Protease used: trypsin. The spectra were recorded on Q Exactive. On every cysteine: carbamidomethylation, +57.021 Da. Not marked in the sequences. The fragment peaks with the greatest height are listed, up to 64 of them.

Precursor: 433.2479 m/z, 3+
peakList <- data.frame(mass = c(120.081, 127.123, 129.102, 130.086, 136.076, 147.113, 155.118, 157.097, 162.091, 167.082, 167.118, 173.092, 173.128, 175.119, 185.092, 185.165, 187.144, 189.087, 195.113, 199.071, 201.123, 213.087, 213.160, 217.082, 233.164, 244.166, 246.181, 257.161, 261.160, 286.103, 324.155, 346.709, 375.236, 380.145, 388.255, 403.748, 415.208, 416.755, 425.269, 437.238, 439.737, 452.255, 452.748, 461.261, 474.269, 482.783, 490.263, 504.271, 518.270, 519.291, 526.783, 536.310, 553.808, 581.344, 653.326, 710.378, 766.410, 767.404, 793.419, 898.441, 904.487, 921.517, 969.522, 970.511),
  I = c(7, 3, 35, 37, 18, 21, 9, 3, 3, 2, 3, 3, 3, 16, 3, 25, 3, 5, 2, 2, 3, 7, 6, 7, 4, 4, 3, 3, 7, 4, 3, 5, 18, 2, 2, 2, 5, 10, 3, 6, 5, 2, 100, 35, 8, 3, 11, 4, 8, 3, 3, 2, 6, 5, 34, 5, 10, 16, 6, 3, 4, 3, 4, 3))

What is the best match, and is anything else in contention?
[Delta:H(2)C(2)]-KGELVRPDMVK
Estimated confidence: 0.85

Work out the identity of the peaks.
147.113 (y1), 246.181 (y2), 155.118 (b1), 403.748 (b7 2+), 921.517 (b8), 461.261 (b8 2+), 526.783 (b9 2+), 129.102 (y1-H2O), 130.086 (y1-NH3), 195.113 (b2-NH3), 324.155 (b3-NH3), 162.091 (b3-H2O 2+), 437.238 (b4-NH3), 536.310 (b5-NH3), 346.709 (b6-NH3 2+), 904.487 (b8-NH3), 452.255 (b8-H2O 2+), 452.748 (b8-NH3 2+), 518.270 (b9-NH3 2+), 127.123 (a1), 185.092 (int PD-CO), 185.165 (int LV-CO), 213.087 (int PD), 213.160 (int LV)

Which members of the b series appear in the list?
b1, b7, b8 and b9.